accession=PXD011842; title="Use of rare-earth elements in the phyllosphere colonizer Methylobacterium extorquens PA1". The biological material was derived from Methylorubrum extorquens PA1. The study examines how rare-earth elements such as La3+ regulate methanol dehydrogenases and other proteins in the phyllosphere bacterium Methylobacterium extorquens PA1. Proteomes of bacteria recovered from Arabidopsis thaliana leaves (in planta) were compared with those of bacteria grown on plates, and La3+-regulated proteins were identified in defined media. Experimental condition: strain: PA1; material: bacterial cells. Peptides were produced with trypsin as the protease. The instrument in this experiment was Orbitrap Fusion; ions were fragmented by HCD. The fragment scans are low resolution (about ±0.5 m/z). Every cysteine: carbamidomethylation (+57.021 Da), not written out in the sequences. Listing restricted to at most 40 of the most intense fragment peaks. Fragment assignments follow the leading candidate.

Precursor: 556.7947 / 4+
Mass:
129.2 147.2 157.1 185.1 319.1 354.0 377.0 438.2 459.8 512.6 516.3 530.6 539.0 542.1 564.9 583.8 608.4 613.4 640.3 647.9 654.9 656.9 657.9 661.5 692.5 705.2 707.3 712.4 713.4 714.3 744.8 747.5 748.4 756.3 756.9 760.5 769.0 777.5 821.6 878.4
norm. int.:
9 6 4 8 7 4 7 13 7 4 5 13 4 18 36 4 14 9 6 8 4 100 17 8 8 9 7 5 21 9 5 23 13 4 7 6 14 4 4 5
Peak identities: 157.1 is y1-H2O, 377.0 is y9³⁺, 438.2 is y11³⁺, 459.8 is y7²⁺, 516.3 is y8²⁺, 542.1 is y14-H2O³⁺, 564.9 is y9²⁺, 608.4 is y10²⁺, 647.9 is y11-H2O²⁺, 656.9 is y11²⁺, 661.5 is y17³⁺, 692.5 is y12²⁺, 712.4 is b6, 756.9 is y13²⁺, 821.6 is y14²⁺
Best match: NQKVIEEAPSPLLDEETRR
Posterior probability: 0.99
Alternative assignments: nothing close
Formula: C94H158N28O34
Matched intensity: 53%
Bonds covered: 9 of 18
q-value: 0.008
Precursor neutral mass: 2223.150 Da